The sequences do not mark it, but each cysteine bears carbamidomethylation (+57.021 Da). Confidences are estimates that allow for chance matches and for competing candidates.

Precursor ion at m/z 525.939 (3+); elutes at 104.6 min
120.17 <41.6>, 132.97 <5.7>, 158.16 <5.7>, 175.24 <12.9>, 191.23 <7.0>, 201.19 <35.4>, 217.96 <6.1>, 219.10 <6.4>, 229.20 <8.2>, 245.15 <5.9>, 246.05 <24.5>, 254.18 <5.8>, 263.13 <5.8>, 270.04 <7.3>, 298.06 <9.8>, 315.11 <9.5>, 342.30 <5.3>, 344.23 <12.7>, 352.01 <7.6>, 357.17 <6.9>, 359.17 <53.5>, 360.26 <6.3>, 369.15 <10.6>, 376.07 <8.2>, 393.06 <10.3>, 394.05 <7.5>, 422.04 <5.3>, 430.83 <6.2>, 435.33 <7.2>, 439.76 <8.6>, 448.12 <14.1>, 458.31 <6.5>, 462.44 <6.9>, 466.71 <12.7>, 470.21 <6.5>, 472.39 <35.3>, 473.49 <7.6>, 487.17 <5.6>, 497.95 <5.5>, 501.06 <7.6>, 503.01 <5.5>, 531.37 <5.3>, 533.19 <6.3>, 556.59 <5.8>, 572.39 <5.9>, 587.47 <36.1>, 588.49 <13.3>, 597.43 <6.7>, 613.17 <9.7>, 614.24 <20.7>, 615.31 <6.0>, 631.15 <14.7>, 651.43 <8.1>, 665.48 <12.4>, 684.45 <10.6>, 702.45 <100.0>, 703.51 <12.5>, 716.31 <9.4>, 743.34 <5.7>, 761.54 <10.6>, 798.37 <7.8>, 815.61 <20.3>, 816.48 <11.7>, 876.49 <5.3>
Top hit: DLQGEAFLDDLLAR (prob. 99%)
Monoisotopic mass: 1574.7940 Da; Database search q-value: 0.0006; Stretches of unproven order: D1-L2, G4-A6
Marked peaks: 120.17 Imm-F | 158.16 y1-NH3 | 175.24 y1 | 201.19 a2 | 229.20 b2 | 246.05 y2 | 342.30 y3-NH3 | 357.17 b3 | 359.17 y3 | 360.26 y3 13C | 472.39 y4 | 473.49 y4 13C | 587.47 y5 | 588.49 y5 13C | 614.24 b6 | 615.31 b6 13C | 684.45 y6-H2O | 702.45 y6 | 703.51 y6 13C | 761.54 b7 | 815.61 y7 | 816.48 y7 13C

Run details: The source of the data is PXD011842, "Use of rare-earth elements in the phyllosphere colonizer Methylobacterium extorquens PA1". The sample analysed here came from Methylorubrum extorquens PA1. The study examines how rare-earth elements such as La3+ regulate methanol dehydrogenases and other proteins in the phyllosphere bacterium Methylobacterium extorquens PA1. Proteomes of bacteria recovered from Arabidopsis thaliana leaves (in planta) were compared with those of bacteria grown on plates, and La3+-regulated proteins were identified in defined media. The sample: strain: PA1; material: bacterial cells. Digestion was done with trypsin. Recorded with HCD fragmentation (instrument: Orbitrap Fusion). Fragments were measured at unit resolution, so match them within 0.5 m/z.